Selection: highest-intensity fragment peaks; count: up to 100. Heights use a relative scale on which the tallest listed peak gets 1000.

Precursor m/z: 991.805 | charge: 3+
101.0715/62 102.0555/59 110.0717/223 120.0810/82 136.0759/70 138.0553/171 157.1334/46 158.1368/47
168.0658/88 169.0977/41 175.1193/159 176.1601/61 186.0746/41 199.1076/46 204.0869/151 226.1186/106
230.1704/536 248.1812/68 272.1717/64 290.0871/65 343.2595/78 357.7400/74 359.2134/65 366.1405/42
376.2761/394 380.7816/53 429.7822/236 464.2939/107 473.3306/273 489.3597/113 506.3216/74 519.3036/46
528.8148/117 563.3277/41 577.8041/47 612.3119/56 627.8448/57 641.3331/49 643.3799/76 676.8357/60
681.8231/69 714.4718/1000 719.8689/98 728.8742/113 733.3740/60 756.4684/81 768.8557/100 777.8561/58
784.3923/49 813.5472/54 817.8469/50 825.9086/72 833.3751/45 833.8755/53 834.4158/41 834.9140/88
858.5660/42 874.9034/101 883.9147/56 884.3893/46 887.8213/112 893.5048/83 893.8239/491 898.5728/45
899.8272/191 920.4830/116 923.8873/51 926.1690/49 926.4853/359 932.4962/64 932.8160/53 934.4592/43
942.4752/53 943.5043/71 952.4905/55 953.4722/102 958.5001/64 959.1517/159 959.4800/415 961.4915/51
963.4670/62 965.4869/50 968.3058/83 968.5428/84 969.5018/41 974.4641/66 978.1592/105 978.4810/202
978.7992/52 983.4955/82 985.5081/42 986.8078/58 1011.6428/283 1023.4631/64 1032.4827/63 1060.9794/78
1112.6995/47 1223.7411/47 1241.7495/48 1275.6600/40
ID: (+229.16)-K(+229.16)RDS(+79.97)ES(+79.97)ES(+79.97)DETPTVPQLK(+229.16) (confidence 0.85); else (+229.16)-K(+229.16)RDS(+79.97)ES(+79.97)ESDET(+79.97)PTVPQLK(+229.16) (confidence 0.10)
Positional isomers that this scan does not fully resolve.
Modifications: a TMT 6/10/11-plex tag on the N-terminus, a TMT 6/10/11-plex tag on K1, phosphorylation on S4, phosphorylation on S6, phosphorylation on S8 and a TMT 6/10/11-plex tag on K18
Protein match: H/ACA ribonucleoprotein complex subunit DKC1 (Dkc1, Q9ESX5)
Location: 448-465
Protein's organism: Mus musculus
Measured neutral mass: 2972.393 Da
Peak identities (top candidate):
ion	m/z
imm(Q)	101.07
imm(E)	102.06
intact tag	230.17
y4++	357.74
y1	376.28
b3++	429.78
b4-H3PO4++	464.29
y2	489.36
y7++	506.32
b5-H3PO4++	528.81
b5++	577.80
b6-H3PO4++	612.31
b7-H3PO4++	676.84
y4	714.47
y5	813.55
b9-H3PO4++	817.85
b3	858.57
parent-H3PO4+++	959.15
parent-H3PO4+++ iso1	959.48
y7	1011.64
y8	1112.70
y9	1241.75

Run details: The material is from Mus musculus. Conditions of this sample: material: liver; extract: phosphopeptides (IMAC enrichment). Proteins were proteolysed with trypsin. Note that the data were acquired on Q Exactive Plus with HCD fragmentation.